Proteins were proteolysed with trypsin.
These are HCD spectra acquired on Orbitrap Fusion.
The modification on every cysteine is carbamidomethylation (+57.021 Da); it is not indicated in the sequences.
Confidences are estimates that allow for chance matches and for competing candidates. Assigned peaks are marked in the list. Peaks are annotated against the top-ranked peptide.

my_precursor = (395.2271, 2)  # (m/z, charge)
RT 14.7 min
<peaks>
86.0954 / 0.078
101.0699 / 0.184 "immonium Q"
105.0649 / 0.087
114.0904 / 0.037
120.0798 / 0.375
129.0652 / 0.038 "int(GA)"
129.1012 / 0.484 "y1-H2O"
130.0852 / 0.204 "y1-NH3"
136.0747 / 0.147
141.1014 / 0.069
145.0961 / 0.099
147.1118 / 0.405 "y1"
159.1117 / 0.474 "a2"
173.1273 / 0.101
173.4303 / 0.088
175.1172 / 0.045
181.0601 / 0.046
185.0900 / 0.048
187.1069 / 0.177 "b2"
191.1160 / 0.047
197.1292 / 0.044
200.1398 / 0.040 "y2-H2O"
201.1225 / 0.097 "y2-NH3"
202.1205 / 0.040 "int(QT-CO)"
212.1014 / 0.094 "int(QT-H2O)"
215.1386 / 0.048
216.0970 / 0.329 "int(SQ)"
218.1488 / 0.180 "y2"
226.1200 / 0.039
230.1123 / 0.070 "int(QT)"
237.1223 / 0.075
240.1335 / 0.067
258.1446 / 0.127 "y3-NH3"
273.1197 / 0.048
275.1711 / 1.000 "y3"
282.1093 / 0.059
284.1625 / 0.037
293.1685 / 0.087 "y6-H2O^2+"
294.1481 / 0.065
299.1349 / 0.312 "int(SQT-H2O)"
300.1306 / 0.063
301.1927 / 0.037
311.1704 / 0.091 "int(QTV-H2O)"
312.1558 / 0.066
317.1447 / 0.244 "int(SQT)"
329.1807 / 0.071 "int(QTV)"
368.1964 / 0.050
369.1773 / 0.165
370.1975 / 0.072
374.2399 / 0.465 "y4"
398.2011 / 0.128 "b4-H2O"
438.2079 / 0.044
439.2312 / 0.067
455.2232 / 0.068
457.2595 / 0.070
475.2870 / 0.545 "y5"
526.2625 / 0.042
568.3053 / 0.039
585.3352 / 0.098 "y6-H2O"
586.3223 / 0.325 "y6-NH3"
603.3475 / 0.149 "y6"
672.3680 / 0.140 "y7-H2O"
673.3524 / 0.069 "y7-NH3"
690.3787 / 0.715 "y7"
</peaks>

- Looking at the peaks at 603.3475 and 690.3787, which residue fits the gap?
  Spacing 87.0312 -> serine (S), residue mass 87.0320.

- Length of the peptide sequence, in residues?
  Residues: 8.

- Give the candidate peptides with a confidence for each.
  VSQTVGAK
Confidence: 99%
Competing matches: none found

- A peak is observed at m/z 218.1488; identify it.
  m/z 218.1488 is identified as y2, representing the last 2 residues (AK), charge 1+.